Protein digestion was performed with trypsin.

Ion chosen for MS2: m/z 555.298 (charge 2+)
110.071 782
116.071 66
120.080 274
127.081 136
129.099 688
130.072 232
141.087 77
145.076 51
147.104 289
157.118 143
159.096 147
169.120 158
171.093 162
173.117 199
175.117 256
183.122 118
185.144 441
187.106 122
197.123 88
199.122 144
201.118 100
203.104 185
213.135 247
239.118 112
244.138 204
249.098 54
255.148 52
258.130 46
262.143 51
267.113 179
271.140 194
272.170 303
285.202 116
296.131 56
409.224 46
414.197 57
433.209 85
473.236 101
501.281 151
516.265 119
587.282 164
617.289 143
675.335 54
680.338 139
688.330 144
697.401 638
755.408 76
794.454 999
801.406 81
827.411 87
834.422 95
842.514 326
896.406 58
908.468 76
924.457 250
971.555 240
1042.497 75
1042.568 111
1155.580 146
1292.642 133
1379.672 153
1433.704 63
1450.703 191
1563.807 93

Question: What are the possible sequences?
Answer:
* LSDPPVGAPTR	0.98

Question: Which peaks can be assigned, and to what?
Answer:
m/z 175.117: y1
m/z 501.281: y5
m/z 697.401: y7
m/z 794.454: y8
m/z 834.422: b9